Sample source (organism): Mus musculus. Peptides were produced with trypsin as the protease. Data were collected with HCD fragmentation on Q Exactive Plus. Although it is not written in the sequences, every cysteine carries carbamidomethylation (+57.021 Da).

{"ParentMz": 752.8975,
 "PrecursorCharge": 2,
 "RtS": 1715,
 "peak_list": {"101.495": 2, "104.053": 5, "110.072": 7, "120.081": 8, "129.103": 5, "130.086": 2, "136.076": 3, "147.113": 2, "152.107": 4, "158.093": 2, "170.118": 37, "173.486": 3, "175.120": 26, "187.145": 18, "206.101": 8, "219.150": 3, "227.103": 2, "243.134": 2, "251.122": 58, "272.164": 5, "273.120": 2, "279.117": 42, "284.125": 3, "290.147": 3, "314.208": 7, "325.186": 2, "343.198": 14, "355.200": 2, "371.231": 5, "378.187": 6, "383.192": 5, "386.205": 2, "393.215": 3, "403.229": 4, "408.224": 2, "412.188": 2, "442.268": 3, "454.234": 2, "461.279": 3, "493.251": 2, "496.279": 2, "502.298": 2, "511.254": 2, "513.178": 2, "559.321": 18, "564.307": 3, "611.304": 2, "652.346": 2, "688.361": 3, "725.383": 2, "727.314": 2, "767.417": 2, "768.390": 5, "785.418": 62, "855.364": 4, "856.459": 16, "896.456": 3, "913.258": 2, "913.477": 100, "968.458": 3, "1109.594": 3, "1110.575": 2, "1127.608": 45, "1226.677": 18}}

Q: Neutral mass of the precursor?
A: First m/z − 1.00728, then × 2: 1503.780 Da.

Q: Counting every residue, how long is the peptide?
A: Number of residues: 13.

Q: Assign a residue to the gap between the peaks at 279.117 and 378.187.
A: Between the peaks lies a gap of 99.070, matching valine (V), for which the residue mass is 99.068.

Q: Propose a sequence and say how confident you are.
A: MFVK[hydroxyisobutyryl]GAPEGVIDR
Confidence: probable
Alternative assignments: nothing close

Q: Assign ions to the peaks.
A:
y9 913.477
y7 785.418
a2 251.122
y10 1127.608
b2 279.117
y1 175.120
y5 559.321
y11 1226.677
y8 856.459
int K[hydroxyisobutyryl]GA 343.198
F immonium 120.081
int VK[hydroxyisobutyryl] 314.208
b3 378.187
y7-NH3 768.390
int VK[hydroxyisobutyryl]G 371.231
int PEGV 383.192
M immonium 104.053
int K[hydroxyisobutyryl]G 272.164
y3 403.229
int PEG 284.125
int FVK[hydroxyisobutyryl] 461.279
y6 688.361
y10++ 564.307
y2 290.147
y10-H2O 1109.594
int VK[hydroxyisobutyryl]GA 442.268
y9-NH3 896.456
y7++ 393.215
int PE 227.103
y4 502.298
y3-NH3 386.205
y10-NH3 1110.575
int PEGVID 611.304
y1-NH3 158.093
y2-NH3 273.120
int PEGVI 496.279

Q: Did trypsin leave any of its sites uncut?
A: Missed sites: 0.

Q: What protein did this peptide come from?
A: Sarcoplasmic/endoplasmic reticulum calcium ATPase 1 (Atp2a1, Q8R429), residues 512 to 524 (other genes whose proteins hold it: 1).

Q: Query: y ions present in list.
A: y1, y2, y3, y4, y5, y6, y7, y8, y9, y10 and y11.